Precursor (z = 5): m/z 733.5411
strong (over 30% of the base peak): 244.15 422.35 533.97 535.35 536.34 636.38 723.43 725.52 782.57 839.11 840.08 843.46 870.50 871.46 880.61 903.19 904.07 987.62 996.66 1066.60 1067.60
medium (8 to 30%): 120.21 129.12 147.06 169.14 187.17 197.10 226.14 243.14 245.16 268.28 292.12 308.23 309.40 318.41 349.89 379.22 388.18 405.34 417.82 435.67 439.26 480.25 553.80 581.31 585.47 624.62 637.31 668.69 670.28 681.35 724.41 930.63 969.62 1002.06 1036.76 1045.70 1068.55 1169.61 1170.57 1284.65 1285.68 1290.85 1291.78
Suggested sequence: LGHASTNQSDTSHLLNQTGGSSGEDCPVFSTPGHPK
Estimated confidence: very high
Modified residues: none
Chemical formula: C152H235N47O57S
Precursor error: +1.0 ppm
Share of listed intensity explained: 60%
Bonds covered: 17 of 35
Source protein: RNA-binding protein 27 (Rbm27, Q5SFM8)
Protein's organism: Mus musculus
Measured neutral mass: 3662.669 Da
Stretches of unproven order: L1-H3, S5-N7, S9-L14, L15-N16, T18-E24, P32-H34
Fragment annotation: Imm-F (120.21) | y1-H2O (129.12) | y1 (147.06) | y2-H2O (226.14) | y2 (244.15) | y5^2+ (268.28) | b3 (308.23) | b4 (379.22) | b8^2+ (405.34) | y10^2+ (533.97) | y5 (535.35) | y5 isotope (536.34) | y11^2+ (585.47) | y6 (636.38) | y6 isotope (637.31) | b7 (681.35) | y7 (723.43) | y7 isotope (724.41) | b14^2+ (725.52) | b16^2+ (839.11) | y8 (870.50) | y8 isotope (871.46) | b17^2+ (903.19) | y19^2+ (930.63) | y9 (969.62) | y10 (1066.60) | y10 isotope (1067.60) | y11 (1169.61) | y11 isotope (1170.57) | y12 (1284.65) | y12 isotope (1285.68) | b26-H2O^2+ (1290.85)

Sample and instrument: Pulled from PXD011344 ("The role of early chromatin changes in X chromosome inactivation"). Organism(s): Mus musculus. Sample details: strain: TX1072 female embryonic stem cell line or derived clone; material: embryonic stem cell nuclear extract; extract: anti-FLAG immunoprecipitation, on-bead digest. The protein sample was treated with trypsin for digestion. The fragmentation method was HCD, and the measurements were made on Orbitrap Fusion. Fragment tolerance: 0.5 m/z.